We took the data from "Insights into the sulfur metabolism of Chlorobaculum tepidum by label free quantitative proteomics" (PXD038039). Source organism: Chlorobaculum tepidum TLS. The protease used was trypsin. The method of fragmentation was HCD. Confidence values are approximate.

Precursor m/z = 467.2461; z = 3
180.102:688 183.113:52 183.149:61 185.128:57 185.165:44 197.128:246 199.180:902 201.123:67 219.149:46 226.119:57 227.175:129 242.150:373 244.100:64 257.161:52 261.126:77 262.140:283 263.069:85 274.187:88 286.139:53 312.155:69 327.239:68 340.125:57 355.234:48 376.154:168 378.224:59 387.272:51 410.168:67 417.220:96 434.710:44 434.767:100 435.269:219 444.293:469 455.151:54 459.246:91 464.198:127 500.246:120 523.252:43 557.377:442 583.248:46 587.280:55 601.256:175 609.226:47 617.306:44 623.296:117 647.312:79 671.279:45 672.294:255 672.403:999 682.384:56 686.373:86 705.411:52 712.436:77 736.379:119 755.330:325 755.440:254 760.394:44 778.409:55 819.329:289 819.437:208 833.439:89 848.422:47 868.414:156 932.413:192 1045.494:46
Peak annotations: 199.180 = a2 | 242.150 = internal-IGA | 755.330 = y7-CH4SO | 819.329 = y7 | 262.140 = y2 | 672.294 = y6 | 932.413 = y8 | 601.256 = y5 | 868.414 = y8-CH4SO | 227.175 = b2 | 464.198 = y4 | 327.239 = a4 | 410.168 = y7²⁺ | 340.125 = internal-HSD | 587.280 = y11²⁺ | 455.151 = internal-HSDD | 355.234 = b4 | 1045.494 = y9 | 583.248 = y5-H2O | 523.252 = y9²⁺
Sequences that fit:
- LIGALIM(+15.99)AHSDDK, 99%
Monoisotopic mass: 1398.7177 Da | Precursor mass error: -0.9 ppm | Share of listed intensity explained: 38% | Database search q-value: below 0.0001 | Protein match: Proline--tRNA ligase (proS, Q8KCD1) | Taxon: Chlorobaculum tepidum | Order not fixed by the main ion series: G3-A4, S10-D11, D12-K13
Likely also present: LM(+15.99)DLGLVR, 2+, precursor 466.76. Ions: 261.126 = b2 | 274.187 = y2 | 376.154 = b3 | 387.272 = y3 | 444.293 = y4 | 557.377 = y5 | 672.403 = y6 | 819.437 = y7